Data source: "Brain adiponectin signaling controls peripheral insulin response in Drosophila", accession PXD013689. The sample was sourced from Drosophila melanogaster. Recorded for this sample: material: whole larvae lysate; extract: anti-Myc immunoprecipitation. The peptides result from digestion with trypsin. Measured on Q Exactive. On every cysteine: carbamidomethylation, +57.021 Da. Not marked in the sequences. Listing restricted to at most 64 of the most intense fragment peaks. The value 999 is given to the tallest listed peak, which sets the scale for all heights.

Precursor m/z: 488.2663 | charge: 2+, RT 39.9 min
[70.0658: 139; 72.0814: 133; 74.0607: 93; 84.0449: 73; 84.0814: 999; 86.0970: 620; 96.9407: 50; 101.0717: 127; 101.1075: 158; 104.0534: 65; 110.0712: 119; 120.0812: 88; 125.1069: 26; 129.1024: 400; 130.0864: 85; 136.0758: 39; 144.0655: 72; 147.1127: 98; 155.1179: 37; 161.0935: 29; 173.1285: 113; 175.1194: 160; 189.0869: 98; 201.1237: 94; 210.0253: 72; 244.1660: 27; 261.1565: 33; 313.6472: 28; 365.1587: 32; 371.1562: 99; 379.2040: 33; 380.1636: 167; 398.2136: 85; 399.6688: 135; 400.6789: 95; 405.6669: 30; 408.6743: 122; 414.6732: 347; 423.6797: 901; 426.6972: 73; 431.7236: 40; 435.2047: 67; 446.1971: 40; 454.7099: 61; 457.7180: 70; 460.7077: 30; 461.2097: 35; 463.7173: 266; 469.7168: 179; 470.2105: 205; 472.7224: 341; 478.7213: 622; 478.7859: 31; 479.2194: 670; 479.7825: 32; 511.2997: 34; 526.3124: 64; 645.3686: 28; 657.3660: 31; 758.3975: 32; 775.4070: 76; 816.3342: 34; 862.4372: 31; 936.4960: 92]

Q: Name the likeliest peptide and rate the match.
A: LSTYLHNK
Confidence in the match: 99%
Competing matches: none close

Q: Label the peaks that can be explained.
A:
Imm-T	74.0607
Imm-K-NH3	84.0814
Imm-L/I	86.0970
Imm-K	101.1075
Imm-H	110.0712
y1-H2O	129.1024
y1-NH3	130.0864
Imm-Y	136.0758
y1	147.1127
a2	173.1285
b2	201.1237
y2	261.1565
y6-H2O 2+	379.2040
y3	398.2136
y7 2+	431.7236
y4	511.2997
y6	775.4070
y7	862.4372

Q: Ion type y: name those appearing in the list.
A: y1, y2, y3, y4, y6 and y7.